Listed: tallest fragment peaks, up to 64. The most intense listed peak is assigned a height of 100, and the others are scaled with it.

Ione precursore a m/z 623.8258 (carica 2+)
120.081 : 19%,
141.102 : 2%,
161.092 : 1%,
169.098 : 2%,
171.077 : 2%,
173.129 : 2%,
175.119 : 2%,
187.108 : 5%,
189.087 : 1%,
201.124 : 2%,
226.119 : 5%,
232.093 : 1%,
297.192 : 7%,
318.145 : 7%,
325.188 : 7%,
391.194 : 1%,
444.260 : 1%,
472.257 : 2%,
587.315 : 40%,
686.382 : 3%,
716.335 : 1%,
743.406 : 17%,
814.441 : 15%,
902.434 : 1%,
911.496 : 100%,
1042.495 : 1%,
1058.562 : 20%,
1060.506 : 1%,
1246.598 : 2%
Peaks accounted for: {"F immonium": 120.081, "int PA-CO": 141.102, "a(2)": 161.092, "int PA": 169.098, "b(2)-H2O": 171.077, "y(1)": 175.119, "int VS": 187.108, "b(2)": 189.087, "int PAG": 226.119, "b(3)-H2O": 318.145, "int PAGV": 325.188, "y(3)": 391.194, "y(4)-H2O": 472.257, "y(5)": 587.315, "y(6)": 686.382, "y(7)": 743.406, "y(8)": 814.441, "y(9)": 911.496, "y(10)": 1058.562}
Rank 1: STFPAGVPVSER
Match probability: 99%
Modifications: none; Formula: C55H87N15O18; Calculated mass: 1245.6354 Da; Mass error: +1.4 ppm; Backbone bonds with an ion: 8 of 11; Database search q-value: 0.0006; Neutral mass: 1245.637 Da; Residues whose order the peaks leave open: S1-T2, P8-V9, S10-E11

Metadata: The sample derives from Homo sapiens. Prep note: protease digestion skipped. Run on Orbitrap Ascend.